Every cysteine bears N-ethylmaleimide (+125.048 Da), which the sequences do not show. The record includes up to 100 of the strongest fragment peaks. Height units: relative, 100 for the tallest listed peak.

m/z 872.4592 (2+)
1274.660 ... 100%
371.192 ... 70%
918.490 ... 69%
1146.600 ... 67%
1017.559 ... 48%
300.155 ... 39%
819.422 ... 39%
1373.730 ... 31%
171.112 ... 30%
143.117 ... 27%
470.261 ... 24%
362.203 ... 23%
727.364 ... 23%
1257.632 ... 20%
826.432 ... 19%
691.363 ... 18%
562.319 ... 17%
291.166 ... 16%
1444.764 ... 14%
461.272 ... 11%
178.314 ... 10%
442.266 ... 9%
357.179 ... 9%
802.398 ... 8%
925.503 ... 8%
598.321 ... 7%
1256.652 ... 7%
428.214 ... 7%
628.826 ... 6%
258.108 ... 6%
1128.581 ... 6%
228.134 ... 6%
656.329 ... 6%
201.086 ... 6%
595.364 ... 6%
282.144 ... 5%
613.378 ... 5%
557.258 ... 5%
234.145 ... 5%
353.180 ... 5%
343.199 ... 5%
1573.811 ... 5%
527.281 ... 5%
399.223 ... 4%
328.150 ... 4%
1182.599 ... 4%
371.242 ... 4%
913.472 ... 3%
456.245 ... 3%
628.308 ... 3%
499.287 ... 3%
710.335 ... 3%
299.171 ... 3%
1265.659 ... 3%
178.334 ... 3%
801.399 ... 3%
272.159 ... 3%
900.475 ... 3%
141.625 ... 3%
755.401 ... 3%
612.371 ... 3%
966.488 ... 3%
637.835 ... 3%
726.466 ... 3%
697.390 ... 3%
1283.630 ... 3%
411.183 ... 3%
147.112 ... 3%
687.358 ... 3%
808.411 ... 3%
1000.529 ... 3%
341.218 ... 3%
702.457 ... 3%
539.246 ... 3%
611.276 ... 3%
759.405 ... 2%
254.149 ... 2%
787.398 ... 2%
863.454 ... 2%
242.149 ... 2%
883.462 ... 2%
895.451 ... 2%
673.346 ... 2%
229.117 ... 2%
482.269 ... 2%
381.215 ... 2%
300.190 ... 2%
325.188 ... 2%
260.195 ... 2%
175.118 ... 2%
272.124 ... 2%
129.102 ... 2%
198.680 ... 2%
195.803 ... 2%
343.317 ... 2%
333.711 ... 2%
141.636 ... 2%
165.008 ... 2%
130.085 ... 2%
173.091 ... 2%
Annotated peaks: y1 = 147.11, y2 = 234.15, y3 = 291.17, y4 = 362.20, y5 = 461.27, y6 = 562.32, y7 = 691.36, y8 = 819.42, y9 = 918.49, y10 = 1017.56, y11 = 1146.60, y12 = 1274.66, y12++ = 637.84, y13 = 1373.73, y14 = 1444.76, y15 = 1573.81, b2 = 171.11, b3 = 300.16, b4 = 371.19, b5 = 470.26, b6 = 598.32, b7 = 727.36, b8 = 826.43, b9 = 925.50, b11 = 1182.60, y1-H2O = 129.10, y1-NH3 = 130.09, y7-H2O = 673.35, y8-NH3 = 802.40, y9-H2O = 900.48, y10-NH3 = 1000.53, y11-H2O = 1128.58, y12-H2O = 1256.65, y12-NH3 = 1257.63, y12-H2O++ = 628.83, b3-H2O = 282.14, b4-H2O = 353.18, b7-NH3 = 710.34, b8-H2O = 808.41, a2 = 143.12, a3 = 272.16, a4 = 343.20, a5 = 442.27, p-H2O++ = 863.45, EA-CO internal = 173.09, EA internal = 201.09, VQ internal = 228.13, VE internal = 229.12, QE internal = 258.11, AVQ internal = 299.17, VQE internal = 357.18, VEAV internal = 399.22, EAVQ internal = 428.21, VQEV internal = 456.25
What it could be:
- AVEAVQEVVQETVAGSK, 99%
Mods: none
Chemical formula: C74H126N20O28
Monoisotopic mass: 1742.9050 Da
Precursor error: -0.7 ppm
Matched intensity: 86%
Backbone bonds with an ion: 15 of 16
Source protein: BY PROTMAP: gi|342319280|gb|EGU11229.1| Serine/arginine repetitive matrix protein 2 [Rhodotorula glutinis ATCC 204091] (FGENESH: predicted gene_1.830, A0A0K3C5K5)
Position in protein: 104-120
Protein's organism: Rhodotorula toruloides
Observed mass: 1742.904 Da
Order taken from the database: A1-V2

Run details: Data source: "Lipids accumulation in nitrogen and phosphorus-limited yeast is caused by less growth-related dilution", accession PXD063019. The study's record names Yarrowia lipolytica and Rhodotorula toruloides. Proteins were cut into peptides with trypsin. Peptides were fragmented with HCD.